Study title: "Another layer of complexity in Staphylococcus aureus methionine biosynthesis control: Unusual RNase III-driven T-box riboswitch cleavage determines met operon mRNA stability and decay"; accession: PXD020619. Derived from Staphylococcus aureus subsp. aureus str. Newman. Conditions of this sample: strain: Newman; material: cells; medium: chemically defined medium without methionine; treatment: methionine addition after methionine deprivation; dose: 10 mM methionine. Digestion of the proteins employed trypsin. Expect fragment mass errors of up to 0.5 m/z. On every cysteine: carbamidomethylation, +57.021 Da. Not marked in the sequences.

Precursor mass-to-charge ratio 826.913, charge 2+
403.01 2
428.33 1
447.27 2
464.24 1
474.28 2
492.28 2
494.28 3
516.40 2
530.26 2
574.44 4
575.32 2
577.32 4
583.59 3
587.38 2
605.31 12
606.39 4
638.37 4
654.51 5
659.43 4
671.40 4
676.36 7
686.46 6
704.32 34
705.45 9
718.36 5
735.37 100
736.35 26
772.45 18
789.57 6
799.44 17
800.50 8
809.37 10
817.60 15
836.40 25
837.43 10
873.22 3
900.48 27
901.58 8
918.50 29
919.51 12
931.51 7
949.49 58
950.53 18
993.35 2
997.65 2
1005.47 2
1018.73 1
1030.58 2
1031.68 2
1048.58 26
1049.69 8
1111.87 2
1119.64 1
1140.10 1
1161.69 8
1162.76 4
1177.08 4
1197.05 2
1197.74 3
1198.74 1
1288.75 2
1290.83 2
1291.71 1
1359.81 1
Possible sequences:
  AYGAELVLTPGSEAM(ox)K: 99%
Modifications: oxidation on M15; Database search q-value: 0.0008; Organism: Staphylococcus aureus; Order not fixed by the main ion series: A1-E5, G11-S12, E13-K16
Peak annotations:
403.01 2 ?
428.33 1 ?
447.27 2 ?
464.24 1 ?
474.28 2 ?
492.28 2 ?
494.28 3 y4
516.40 2 ?
530.26 2 ?
574.44 4 ?
575.32 2 ?
577.32 4 a6
583.59 3 ?
587.38 2 b6-H2O
605.31 12 b6
606.39 4 b6 isotope
638.37 4 y6
654.51 5 ?
659.43 4 ?
671.40 4 ?
676.36 7 a7
686.46 6 b7-H2O
704.32 34 b7
705.45 9 b7 isotope
718.36 5 y7-NH3
735.37 100 y7
736.35 26 y7 isotope
772.45 18 ?
789.57 6 a8
799.44 17 b8-H2O
800.50 8 b8-H2O isotope
809.37 10 ?
817.60 15 b8
836.40 25 y8
837.43 10 y8 isotope
873.22 3 ?
900.48 27 b9-H2O
901.58 8 b9-H2O isotope
918.50 29 b9
919.51 12 b9 isotope
931.51 7 y9-H2O
949.49 58 y9
950.53 18 y9 isotope
993.35 2 ?
997.65 2 ?
1005.47 2 ?
1018.73 1 ?
1030.58 2 ?
1031.68 2 ?
1048.58 26 y10
1049.69 8 y10 isotope
1111.87 2 ?
1119.64 1 ?
1140.10 1 ?
1161.69 8 y11
1162.76 4 y11 isotope
1177.08 4 ?
1197.05 2 ?
1197.74 3 ?
1198.74 1 ?
1288.75 2 ?
1290.83 2 ?
1291.71 1 ?
1359.81 1 ?